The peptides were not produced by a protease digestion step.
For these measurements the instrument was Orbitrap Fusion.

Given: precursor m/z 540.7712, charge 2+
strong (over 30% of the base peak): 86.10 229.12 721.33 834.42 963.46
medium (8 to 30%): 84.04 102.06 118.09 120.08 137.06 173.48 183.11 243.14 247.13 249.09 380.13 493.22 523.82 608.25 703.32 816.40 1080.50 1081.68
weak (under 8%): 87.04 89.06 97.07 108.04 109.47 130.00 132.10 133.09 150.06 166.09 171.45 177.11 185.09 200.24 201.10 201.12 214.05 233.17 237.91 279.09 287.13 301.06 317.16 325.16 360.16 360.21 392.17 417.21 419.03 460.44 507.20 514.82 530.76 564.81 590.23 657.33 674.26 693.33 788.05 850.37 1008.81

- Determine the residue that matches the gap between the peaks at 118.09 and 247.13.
  The peaks are 129.04 apart, matching glutamate (E) with residue mass 129.04.

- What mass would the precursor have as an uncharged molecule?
  Neutral mass: 1079.528 Da; formula: (m/z − 1.00728) × 2.

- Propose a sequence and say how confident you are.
  1. TM[+15.9949]MLDILEV (95%)

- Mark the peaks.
  834.42	b(7)
963.46	b(8)
86.10	imm L/I
721.33	b(6)
229.12	y(2)-H2O
608.25	b(5)
118.09	y(1)
102.06	imm E
249.09	b(2)
247.13	y(2)
84.04	imm E-H2O
816.40	b(7)-H2O
243.14	internal LE
380.13	b(3)
703.32	b(6)-H2O
507.20	internal M[+15.9949]MLD
360.16	internal MLD
693.33	a(6)
360.21	y(3)
657.33	b(6)-CH4SO
279.09	internal M[+15.9949]M
590.23	b(5)-H2O
185.09	b(2)-CH4SO
392.17	internal M[+15.9949]ML

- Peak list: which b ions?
  b2, b3, b5, b6, b7 and b8.

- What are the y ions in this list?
  y1, y2 and y3.